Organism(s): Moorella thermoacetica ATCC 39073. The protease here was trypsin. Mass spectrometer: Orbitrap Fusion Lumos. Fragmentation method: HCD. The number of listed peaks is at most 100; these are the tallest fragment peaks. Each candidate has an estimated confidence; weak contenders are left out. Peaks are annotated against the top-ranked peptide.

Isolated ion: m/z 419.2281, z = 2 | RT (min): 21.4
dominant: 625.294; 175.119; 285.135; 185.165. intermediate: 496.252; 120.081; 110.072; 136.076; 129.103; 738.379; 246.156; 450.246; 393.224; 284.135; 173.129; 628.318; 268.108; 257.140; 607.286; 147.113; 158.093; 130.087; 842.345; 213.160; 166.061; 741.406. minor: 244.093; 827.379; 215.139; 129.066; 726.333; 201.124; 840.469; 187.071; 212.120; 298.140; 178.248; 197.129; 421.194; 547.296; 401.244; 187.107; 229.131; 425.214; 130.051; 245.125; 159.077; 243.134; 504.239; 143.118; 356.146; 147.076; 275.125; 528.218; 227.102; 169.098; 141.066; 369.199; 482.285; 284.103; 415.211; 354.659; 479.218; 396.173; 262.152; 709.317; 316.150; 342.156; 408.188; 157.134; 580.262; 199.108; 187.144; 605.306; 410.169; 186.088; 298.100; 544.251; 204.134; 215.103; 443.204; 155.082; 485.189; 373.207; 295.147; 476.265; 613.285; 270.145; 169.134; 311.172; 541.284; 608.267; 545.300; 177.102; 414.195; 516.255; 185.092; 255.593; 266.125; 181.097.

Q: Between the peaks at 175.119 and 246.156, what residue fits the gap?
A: The gap equals 71.037 and corresponds to alanine (A), which has a residue mass of 71.037.

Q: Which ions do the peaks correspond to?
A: y1 (175.119); imm(Y) (136.076); y6 (738.379); y2 (246.156); y1-NH3 (158.093); b3-H2O (298.140); b2 (187.107); y2-NH3 (229.131); b2-H2O (169.098); b4 (479.218); b3 (316.150)

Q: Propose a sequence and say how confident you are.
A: {"VSEYIAR": 0.95}

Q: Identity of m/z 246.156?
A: Ion y2 is the peak at m/z 246.156: the last 2 residues (AR), charge 1+.

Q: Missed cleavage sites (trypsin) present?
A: No.

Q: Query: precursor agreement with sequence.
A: Theoretical m/z 419.2269; mass error +2.9 ppm.